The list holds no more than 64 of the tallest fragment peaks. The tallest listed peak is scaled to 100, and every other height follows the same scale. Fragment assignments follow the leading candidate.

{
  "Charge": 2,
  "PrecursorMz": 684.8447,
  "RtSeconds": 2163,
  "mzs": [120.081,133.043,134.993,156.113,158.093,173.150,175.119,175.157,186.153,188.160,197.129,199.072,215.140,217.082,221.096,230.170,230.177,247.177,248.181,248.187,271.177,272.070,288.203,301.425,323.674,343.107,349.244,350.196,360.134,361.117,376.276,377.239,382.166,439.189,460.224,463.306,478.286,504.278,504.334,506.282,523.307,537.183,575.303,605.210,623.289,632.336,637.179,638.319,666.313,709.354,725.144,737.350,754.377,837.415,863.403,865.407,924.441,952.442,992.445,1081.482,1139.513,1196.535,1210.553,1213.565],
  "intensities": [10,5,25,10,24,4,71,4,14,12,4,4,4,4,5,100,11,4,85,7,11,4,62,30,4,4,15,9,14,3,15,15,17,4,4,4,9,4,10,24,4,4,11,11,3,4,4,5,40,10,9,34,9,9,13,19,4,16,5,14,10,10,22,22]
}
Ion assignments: 175.119 y1+; 288.203 y2+; 504.278 y4+; 632.336 y5+; 863.403 y7+; 992.445 y8+; 377.239 b1+; 506.282 b2+; 666.313 b3+; 737.350 b4+; 865.407 b5+; 952.442 b6+; 1081.482 b7+; 158.093 y1-NH3+; 271.177 y2-NH3+; 349.244 a1+; 478.286 a2+; 638.319 a3+; 709.354 a4+; 837.415 a5+; 924.441 a6+; 199.072 SE-H2O internal; 217.082 SE internal; 343.107 EC(+57.02)A-H2O internal; 360.134 C(+57.02)AQ internal; 361.117 EC(+57.02)A internal; 120.081 imm. F; 133.043 imm. C(cam); 230.170 intact tag
Peptide: (+229.16)-FEC(+57.02)AQSELR
Chance of being right: 99%
Modifications: a TMT 6/10/11-plex tag on the N-terminus and carbamidomethylation on C3 | Chemical formula: C55[13C]4H94N15[15N]O19S | Monoisotopic mass: 1367.6706 Da | Matched intensity: 58% | Cleavages seen: 8 of 8 | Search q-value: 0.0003 | Protein: Coiled-coil domain containing 170 (Ccdc170, D3YXL0) | Stretches of unproven order: none

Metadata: Species of origin: Mus musculus. Recorded for this sample: run type: fraction series; material: hippocampus; time: 12 months of age; extract: RIPA-insoluble fraction (8 M urea, 2% SDS); tmt mix: wild type and N40K transgenic; fraction: 34. Proteolytic enzyme: trypsin. The fragmentation method was HCD, and the measurements were made on Q Exactive HF.